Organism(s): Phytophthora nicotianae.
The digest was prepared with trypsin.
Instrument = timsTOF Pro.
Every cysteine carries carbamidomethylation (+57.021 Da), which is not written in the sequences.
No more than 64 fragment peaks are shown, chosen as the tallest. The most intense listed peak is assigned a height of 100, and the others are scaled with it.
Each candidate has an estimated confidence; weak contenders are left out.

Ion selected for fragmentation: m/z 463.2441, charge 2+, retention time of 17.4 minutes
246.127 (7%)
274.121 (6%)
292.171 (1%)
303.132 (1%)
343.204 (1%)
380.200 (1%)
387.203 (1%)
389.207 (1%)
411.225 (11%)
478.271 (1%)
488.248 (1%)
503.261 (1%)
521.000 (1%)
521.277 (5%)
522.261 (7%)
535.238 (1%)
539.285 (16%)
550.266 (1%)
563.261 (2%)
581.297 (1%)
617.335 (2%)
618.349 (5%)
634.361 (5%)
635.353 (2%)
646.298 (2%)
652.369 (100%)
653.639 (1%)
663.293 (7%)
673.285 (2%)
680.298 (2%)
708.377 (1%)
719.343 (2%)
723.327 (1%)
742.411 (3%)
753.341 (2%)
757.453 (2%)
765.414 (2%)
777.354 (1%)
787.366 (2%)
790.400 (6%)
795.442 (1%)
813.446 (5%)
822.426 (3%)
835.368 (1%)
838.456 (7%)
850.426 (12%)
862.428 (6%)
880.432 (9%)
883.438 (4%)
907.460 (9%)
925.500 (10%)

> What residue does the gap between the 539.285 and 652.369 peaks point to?
The distance between the peaks is 113.084, which fits the residue mass of leucine or isoleucine (L/I), 113.084.

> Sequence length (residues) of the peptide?
The peptide has 7 residues.

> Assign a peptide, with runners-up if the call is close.
1. SWIQTYK | confident

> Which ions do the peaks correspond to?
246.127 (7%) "a2"
274.121 (6%) "b2"
292.171 (1%) "?"
303.132 (1%) "?"
343.204 (1%) "?"
380.200 (1%) "?"
387.203 (1%) "b3"
389.207 (1%) "?"
411.225 (11%) "y3"
478.271 (1%) "?"
488.248 (1%) "?"
503.261 (1%) "?"
521.000 (1%) "?"
521.277 (5%) "y4-H2O"
522.261 (7%) "y4-NH3"
535.238 (1%) "?"
539.285 (16%) "y4"
550.266 (1%) "?"
563.261 (2%) "?"
581.297 (1%) "?"
617.335 (2%) "?"
618.349 (5%) "?"
634.361 (5%) "y5-H2O"
635.353 (2%) "?"
646.298 (2%) "?"
652.369 (100%) "y5"
653.639 (1%) "?"
663.293 (7%) "?"
673.285 (2%) "?"
680.298 (2%) "?"
708.377 (1%) "?"
719.343 (2%) "?"
723.327 (1%) "?"
742.411 (3%) "?"
753.341 (2%) "?"
757.453 (2%) "?"
765.414 (2%) "?"
777.354 (1%) "?"
787.366 (2%) "?"
790.400 (6%) "?"
795.442 (1%) "?"
813.446 (5%) "?"
822.426 (3%) "?"
835.368 (1%) "?"
838.456 (7%) "y6"
850.426 (12%) "?"
862.428 (6%) "?"
880.432 (9%) "?"
883.438 (4%) "?"
907.460 (9%) "?"
925.500 (10%) "?"

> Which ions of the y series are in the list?
y3, y4, y5 and y6.

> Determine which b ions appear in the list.
b2 and b3.

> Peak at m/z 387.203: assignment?
It is b3 at m/z 387.203: the first 3 residues (SWI), charge 1+.

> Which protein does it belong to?
enoyl-[acyl-carrier-protein] reductase (AM588_10000962, A0A0W8CNK2), residues 319 to 325 (not unique: other genes encoding it, 2).